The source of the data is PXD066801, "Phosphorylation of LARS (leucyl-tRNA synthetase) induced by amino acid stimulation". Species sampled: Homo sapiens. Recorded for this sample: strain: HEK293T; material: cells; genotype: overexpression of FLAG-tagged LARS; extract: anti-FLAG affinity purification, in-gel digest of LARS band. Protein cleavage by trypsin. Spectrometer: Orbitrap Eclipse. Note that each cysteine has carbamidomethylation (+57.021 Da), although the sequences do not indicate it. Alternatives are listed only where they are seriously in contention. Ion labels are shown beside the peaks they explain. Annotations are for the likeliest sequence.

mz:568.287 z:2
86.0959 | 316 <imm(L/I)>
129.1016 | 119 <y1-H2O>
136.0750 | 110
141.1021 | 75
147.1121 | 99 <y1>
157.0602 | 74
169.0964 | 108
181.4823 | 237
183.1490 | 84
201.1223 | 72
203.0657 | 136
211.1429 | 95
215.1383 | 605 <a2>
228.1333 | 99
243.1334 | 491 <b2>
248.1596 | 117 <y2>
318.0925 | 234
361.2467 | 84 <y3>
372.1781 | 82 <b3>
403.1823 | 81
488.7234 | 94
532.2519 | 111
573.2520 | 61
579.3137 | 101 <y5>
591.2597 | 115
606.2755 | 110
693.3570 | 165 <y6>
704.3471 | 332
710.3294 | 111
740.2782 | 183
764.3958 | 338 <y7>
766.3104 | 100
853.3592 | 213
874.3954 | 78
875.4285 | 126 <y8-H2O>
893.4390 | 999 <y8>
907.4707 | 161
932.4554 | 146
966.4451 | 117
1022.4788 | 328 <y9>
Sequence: LEEANSMLTK
P(correct): 99%
Mods: none | Chemical formula: C47H82N12O18S | Intensity explained: 54% | Bonds covered: 8 of 9 | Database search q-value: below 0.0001